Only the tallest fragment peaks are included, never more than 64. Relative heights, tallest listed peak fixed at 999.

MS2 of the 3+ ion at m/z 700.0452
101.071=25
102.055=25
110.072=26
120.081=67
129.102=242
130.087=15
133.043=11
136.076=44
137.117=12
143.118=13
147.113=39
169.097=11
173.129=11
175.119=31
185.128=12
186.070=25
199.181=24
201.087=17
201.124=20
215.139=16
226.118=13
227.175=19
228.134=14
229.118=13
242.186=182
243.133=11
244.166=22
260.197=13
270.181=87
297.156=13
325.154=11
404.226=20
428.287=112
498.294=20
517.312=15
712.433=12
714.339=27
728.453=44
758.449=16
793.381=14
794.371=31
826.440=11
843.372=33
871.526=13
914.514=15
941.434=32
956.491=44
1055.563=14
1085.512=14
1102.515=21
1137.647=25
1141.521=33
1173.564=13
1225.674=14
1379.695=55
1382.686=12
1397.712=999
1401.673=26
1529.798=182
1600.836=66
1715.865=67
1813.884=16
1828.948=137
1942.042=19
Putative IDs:
1. (+57.02)-VLLDAPC(+57.02)SGTGVISKDPAIK (prob. 85%)
2. something else (prob. 15%)
Chemical formula: C91H156N24O30S | Calculated mass: 2097.1140 Da | Precursor error: -0.1 ppm | Matched intensity: 38% | Bonds covered: 10 of 19 | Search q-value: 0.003 | Taxon: Gallus gallus | Order not shown by the fragments: P6-V12, S14-D16, P17-A18
Fragment ions:
  129.102 a1
  130.087 y1-NH3
  133.043 imm(C(cam))
  147.113 y1
  242.186 a2
  260.197 y2
  270.181 b2
  428.287 y4
  498.294 b4
  758.449 y7
  871.526 y8
  1529.798 y15
  1600.836 y16
  1715.865 y17
  1828.948 y18
  1942.042 y19

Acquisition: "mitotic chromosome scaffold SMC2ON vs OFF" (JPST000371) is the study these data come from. The sample was prepared from Gallus gallus. Sample details: material: mitotic chromosome scaffold; silac mix: SMC2 on versus SMC2 off. Digestion was done with trypsin. The data come from LTQ Orbitrap Velos.